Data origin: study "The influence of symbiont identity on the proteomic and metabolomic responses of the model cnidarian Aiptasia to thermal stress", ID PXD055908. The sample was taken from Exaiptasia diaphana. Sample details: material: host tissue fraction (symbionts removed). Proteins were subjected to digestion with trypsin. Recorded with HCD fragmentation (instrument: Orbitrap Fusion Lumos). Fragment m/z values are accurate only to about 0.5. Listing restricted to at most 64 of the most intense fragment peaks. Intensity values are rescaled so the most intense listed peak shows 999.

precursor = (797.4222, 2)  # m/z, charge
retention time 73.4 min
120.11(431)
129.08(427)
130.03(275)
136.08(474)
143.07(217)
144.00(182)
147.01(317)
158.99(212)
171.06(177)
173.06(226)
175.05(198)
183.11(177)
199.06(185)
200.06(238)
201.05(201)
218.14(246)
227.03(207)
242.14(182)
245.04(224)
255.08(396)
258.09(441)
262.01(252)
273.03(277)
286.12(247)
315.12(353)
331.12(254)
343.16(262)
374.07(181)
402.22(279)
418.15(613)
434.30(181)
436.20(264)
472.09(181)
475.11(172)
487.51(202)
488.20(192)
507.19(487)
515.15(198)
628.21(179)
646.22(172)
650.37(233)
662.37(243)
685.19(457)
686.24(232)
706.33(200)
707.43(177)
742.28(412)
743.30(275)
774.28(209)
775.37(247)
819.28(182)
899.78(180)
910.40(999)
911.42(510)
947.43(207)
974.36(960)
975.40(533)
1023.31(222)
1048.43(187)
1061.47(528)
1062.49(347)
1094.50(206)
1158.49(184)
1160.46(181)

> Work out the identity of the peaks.
147.01 y1; 218.14 y2; 331.12 y3; 402.22 y4; 662.37 y6; 775.37 y7; 947.43 y8; 1061.47 y9; 1160.46 y10; 173.06 b2; 434.30 b4; 819.28 b7; 129.08 y1-H2O; 200.06 y2-H2O; 515.15 b5-H2O or y5; 120.11 imm F; 1062.49 y9 isotope

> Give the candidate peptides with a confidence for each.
{"TAM[+15.9949]NVND[+57.0215]IFLAIAK": 0.90}

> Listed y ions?
y1, y2, y3, y4, y6, y7, y8, y9 and y10.

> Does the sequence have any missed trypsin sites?
None were missed.

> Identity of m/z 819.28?
The ion b7 accounts for m/z 819.28: the first 7 residues (TAMNVND), charge 1+.